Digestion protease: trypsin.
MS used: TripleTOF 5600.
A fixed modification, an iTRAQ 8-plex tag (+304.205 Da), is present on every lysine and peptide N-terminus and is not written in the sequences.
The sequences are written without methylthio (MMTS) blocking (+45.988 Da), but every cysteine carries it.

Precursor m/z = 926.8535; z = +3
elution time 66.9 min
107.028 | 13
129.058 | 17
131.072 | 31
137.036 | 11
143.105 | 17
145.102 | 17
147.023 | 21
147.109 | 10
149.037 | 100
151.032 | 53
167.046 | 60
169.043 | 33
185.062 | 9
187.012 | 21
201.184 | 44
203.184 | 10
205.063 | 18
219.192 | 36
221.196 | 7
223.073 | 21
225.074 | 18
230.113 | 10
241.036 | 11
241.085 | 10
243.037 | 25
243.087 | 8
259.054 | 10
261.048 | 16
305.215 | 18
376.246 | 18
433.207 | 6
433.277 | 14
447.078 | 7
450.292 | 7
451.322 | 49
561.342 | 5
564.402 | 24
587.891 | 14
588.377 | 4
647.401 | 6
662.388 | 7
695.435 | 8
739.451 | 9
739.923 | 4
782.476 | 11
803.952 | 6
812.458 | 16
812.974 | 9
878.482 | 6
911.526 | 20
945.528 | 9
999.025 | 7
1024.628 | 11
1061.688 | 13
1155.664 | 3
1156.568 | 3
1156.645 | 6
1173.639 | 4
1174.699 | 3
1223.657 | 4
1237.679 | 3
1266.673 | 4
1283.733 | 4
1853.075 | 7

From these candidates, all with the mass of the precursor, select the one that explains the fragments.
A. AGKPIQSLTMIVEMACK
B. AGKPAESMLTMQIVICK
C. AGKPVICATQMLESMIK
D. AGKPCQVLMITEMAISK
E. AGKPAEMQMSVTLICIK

C
Matches (b and y ions) = 4 for A, 5 for B, 13 for C, 4 for D and 5 for E.

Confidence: near certain
Peak identities:
- y1, 451.322
- y2, 564.402
- y5, 911.526
- b1, 376.246
- b10++, 812.458
- b6++, 587.891
- b2, 433.277
- b5, 1061.688
- y4, 782.476
- y3, 695.435
- b7++, 662.388
- b10-NH3++, 803.952
- b9-NH3++, 739.923
- y15++, 1173.639
- y8-NH3, 1266.673
- y7, 1155.664